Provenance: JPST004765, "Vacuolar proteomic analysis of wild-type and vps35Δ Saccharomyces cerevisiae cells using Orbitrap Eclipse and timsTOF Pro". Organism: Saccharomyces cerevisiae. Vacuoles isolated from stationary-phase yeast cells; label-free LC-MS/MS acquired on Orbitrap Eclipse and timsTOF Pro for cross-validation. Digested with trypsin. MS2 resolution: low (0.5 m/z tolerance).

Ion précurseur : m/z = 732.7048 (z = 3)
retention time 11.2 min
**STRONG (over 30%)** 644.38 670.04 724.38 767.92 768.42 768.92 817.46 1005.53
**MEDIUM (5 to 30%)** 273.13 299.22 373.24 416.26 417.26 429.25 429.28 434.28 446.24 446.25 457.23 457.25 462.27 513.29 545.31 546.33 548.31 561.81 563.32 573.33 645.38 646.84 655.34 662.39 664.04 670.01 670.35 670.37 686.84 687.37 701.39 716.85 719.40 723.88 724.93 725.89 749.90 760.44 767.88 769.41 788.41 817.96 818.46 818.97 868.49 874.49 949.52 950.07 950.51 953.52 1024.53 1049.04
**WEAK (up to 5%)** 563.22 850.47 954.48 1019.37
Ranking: {"VAQYTVPVGK(+58.01)AANEHETAPR": "leaning, 70%"}
Observed mass: 2195.093 Da
Fragment matches:
m/z 299.22: b3
m/z 462.27: b4
m/z 545.31: b5-H2O or y15^3
m/z 548.31: y10^2
m/z 563.32: b5
m/z 573.33: y5
m/z 644.38: b6-H2O
m/z 645.38: b6-H2O 13C
m/z 662.39: b6
m/z 670.04: y12^2
m/z 719.40: y13^2
m/z 767.92: y14^2
m/z 817.46: y15^2
m/z 949.52: y17^2
m/z 953.52: y8
m/z 954.48: y8 13C
m/z 1024.53: y9
m/z 1049.04: y19^2